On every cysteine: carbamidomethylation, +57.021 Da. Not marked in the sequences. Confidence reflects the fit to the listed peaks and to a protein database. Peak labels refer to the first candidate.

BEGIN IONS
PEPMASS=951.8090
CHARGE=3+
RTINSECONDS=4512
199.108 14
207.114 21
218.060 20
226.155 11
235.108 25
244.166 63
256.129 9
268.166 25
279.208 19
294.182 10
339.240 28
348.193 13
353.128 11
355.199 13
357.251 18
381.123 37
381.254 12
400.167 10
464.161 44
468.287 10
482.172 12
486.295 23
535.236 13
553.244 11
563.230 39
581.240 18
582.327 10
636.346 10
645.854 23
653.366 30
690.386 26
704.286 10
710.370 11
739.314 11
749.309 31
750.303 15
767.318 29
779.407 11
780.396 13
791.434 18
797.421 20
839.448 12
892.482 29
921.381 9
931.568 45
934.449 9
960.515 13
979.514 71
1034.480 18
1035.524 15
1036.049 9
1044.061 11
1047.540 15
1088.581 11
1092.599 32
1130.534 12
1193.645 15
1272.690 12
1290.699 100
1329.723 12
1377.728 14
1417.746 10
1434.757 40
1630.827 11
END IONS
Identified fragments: 199.108 -> internal-PT | 218.060 -> b2 | 226.155 -> y2-H2O | 244.166 -> y2 | 268.166 -> internal-PGI | 339.240 -> y3-H2O | 353.128 -> a3 | 357.251 -> y3 | 381.123 -> b3 | 381.254 -> internal-PGIL | 464.161 -> b4-H2O | 468.287 -> y4-H2O | 482.172 -> b4 | 486.295 -> y4 | 553.244 -> a5 | 563.230 -> b5-H2O | 581.240 -> b5 | 582.327 -> internal-PGILSN | 645.854 -> y12++ | 690.386 -> y6 | 749.309 -> b6-H2O | 767.318 -> b6 | 791.434 -> y7 | 892.482 -> y8 | 979.514 -> y9 | 1034.480 -> b9 | 1044.061 -> y21++ | 1092.599 -> y10 | 1193.645 -> y11 | 1272.690 -> y12-H2O | 1290.699 -> y12 | 1377.728 -> y13 | 1434.757 -> y14
What it could be:
1. CGYTVWPGILSNAGSPTLSTTGFELPK	99%
PTMs: only the fixed ones | Chemical formula: C129H197N31O40S | Theoretical neutral mass: 2852.4055 Da | Share of listed intensity explained: 66% | Neutral mass: 2852.405 Da

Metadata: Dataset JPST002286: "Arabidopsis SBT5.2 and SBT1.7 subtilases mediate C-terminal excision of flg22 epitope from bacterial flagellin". Apoplastic fluid or o-chlorophenol-extracted culture medium proteins (or gel pieces) reduced with TCEP, alkylated, Lys-C/trypsin digested, C18 desalted; flagellin digests extracted without trypsin. Nano-LC C18, Q Exactive DDA, HCD top10. Sample details: organism: Arabidopsis thaliana; strain: Columbia; material: submerged culture medium; genotype: wild type; medium: B5 liquid medium with 1% sucrose; extract: Lys-C/trypsin digest. Cleavage enzyme: trypsin. Acquisition: HCD on Q Exactive.